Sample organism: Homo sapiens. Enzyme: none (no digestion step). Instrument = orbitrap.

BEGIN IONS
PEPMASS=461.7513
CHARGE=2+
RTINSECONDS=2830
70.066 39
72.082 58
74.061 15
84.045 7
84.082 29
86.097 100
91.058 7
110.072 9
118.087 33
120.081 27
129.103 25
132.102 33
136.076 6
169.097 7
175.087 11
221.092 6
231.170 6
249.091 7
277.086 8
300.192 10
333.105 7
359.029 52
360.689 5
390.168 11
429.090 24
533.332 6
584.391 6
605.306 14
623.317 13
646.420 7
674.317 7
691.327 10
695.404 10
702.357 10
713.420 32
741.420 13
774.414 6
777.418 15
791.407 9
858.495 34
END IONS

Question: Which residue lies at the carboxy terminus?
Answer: Valine, V.

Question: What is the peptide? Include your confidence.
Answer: M[Oxidation]ELKSSLV, probability 0.99

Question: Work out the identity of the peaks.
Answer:
72.082 V immonium
84.045 E-H2O immonium
84.082 K-NH3 immonium
86.097 L/I immonium
118.087 y(1)
231.170 y(2)
249.091 a(2)
277.086 b(2)
300.192 y(3)-H2O
390.168 b(3)
533.332 y(5)
605.306 b(5)
646.420 y(6)
674.317 b(6)-H2O
741.420 b(7)-CH4SO